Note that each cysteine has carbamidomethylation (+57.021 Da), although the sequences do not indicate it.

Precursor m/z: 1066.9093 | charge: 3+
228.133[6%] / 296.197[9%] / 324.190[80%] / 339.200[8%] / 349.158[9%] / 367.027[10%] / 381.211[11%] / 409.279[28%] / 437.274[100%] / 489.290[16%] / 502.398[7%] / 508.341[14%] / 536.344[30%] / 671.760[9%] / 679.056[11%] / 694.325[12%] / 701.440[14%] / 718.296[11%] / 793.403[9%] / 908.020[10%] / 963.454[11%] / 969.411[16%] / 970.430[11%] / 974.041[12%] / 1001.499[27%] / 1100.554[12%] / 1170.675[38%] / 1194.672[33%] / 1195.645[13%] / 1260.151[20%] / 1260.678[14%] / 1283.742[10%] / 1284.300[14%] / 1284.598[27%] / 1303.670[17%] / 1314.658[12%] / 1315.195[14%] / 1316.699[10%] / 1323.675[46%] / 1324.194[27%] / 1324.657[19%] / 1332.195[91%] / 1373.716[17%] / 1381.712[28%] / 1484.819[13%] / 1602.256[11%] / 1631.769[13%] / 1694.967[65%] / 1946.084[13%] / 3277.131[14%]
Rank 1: (pyro)-QIVLVGSMGGTNINHPLNSIGNANILVWKR [90%]
Mods: cyclisation to pyroglutamate on the N-terminus
Chemical formula: C142H232N42O40S
Calculated mass: 3197.7132 Da
Precursor error: -2.2 ppm
Matched intensity: 64%
Cleavages seen: 14 of 29
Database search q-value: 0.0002
Precursor neutral mass: 3197.706 Da
Residues whose order the peaks leave open: Q1-V3, G9-I13, N14-H15, P16-L17, N18-S19, G21-N22, A23-I25, L26-V27, W28-R30
Annotated peaks:
228.133: internal NI
296.197: a3
324.190: b3
349.158: internal NHP
409.279: a4
437.274: b4
489.290: y3
536.344: b5
701.440: y5
908.020: y16-NH3^2+
1100.554: b22^2+
1170.675: y10
1194.672: y22^2+
1260.151: y23^2+
1283.742: y11
1303.670: y24^2+
1323.675: y25-NH3^2+
1332.195: y25^2+
1381.712: y26^2+
1484.819: y13
1694.967: y15
1946.084: y17

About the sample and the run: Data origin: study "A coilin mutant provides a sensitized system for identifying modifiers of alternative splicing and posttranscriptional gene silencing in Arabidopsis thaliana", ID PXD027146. Origin (species): Arabidopsis thaliana. Conditions of this sample: strain: Col-0; material: seedlings; time: 2 weeks old. Proteins were proteolysed with trypsin. Fragmentation by HCD; spectra measured on Q Exactive.